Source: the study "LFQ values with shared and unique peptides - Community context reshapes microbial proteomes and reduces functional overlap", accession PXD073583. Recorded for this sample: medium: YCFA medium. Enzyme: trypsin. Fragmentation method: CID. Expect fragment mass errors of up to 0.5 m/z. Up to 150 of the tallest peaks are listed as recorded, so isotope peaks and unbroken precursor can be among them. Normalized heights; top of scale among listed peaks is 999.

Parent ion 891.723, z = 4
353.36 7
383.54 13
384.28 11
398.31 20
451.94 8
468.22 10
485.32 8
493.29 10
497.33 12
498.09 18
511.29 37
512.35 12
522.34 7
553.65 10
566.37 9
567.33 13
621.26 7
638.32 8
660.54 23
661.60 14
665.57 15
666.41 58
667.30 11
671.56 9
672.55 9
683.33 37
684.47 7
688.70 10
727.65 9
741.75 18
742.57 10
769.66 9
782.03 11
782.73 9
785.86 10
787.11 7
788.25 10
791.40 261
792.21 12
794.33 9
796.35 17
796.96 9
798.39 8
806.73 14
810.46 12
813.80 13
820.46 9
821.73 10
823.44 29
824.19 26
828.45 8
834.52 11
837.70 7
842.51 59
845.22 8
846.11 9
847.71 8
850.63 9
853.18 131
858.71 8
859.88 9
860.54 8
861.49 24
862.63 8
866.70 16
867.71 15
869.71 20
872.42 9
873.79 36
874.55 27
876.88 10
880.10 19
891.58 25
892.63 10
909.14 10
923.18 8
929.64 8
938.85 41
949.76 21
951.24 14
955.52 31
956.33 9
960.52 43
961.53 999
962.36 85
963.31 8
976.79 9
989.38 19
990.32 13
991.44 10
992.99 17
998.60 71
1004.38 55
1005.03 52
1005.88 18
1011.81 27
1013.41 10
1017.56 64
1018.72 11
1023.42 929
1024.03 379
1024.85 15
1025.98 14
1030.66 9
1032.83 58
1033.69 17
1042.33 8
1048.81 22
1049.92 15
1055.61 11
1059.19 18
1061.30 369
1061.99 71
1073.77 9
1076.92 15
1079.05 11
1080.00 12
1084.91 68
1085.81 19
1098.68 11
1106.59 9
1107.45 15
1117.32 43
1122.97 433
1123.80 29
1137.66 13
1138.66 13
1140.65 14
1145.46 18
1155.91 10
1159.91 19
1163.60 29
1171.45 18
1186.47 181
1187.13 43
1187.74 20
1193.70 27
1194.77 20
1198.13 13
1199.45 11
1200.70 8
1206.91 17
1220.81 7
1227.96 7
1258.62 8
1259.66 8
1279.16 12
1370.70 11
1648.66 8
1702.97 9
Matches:
* VVNALGEPLDGKPPISTTEYYPVERPAPGIIDR - 0.99
Molecular formula: C161H255N41O50; Calculated mass: 3562.8671 Da; Matched intensity: 59%; Backbone bonds with an ion: 10 of 32; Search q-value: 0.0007; From protein: ATP synthase subunit alpha (atpA, A0A1M6DXS7); Species: Butyrivibrio fibrisolvens
Fragment annotation:
m/z 660.54: y12^2
m/z 666.41: b7-NH3
m/z 667.30: b7-NH3 M+1
m/z 683.33: b7
m/z 684.47: b7 M+1
m/z 791.40: y21^3
m/z 823.44: y14^2
m/z 853.18: y23^3
m/z 938.85: y16^2
m/z 961.53: y26^3
m/z 1004.38: y27^3
m/z 1023.42: y28^3
m/z 1061.30: y29^3
m/z 1084.91: y30^3
m/z 1122.97: b21^2 or y31^3
m/z 1186.47: y21^2
m/z 1193.70: b12
m/z 1194.77: b12 M+1